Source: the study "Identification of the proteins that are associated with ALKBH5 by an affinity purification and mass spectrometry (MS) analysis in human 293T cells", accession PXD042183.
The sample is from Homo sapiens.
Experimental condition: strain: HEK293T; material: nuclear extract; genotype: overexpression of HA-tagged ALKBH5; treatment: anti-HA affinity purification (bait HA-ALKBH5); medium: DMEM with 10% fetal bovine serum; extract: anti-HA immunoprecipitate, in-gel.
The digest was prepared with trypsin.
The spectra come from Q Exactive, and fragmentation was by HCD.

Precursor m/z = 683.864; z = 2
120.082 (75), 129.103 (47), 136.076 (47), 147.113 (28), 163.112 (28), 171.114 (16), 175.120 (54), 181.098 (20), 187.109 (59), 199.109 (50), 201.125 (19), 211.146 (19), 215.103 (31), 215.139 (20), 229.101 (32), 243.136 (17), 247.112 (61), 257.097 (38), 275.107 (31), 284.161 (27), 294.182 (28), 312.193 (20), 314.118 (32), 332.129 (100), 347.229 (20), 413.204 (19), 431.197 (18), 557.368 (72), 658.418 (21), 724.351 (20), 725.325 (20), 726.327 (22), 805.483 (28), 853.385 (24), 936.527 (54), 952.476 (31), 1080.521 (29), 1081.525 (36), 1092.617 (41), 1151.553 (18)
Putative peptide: [Delta:H(2)C(2)]-TM[Oxidation]GVMFTPLTVK
Certainty: probable, 90%
Modifications: an acetaldehyde adduct on the N-terminus and oxidation on M2; Monoisotopic mass: 1365.7036 Da; Intensity explained: 62%; Backbone bonds with an ion: 8 of 11; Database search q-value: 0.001; Neutral mass: 1365.713 Da
Annotation: 147.11 y1 +K | 347.23 y3 +TV | 557.37 y5 +PL | 658.42 y6 +T | 805.48 y7 +F | 936.53 y8 +M | 1092.62 y10 +GV | 275.11 b2 +[Delta:H(2)C(2)]-TM[Oxidation] | 332.13 b3 +G | 431.20 b4 +V | 129.10 y1-H2O | 257.10 b2-H2O | 314.12 b3-H2O | 247.11 a2 | 171.11 int TP-CO | 181.10 int TP-H2O | 199.11 int TP | 201.13 int TV | 211.15 int PL | 215.14 int LT | 294.18 int TPL-H2O | 312.19 int TPL | 120.08 imm. F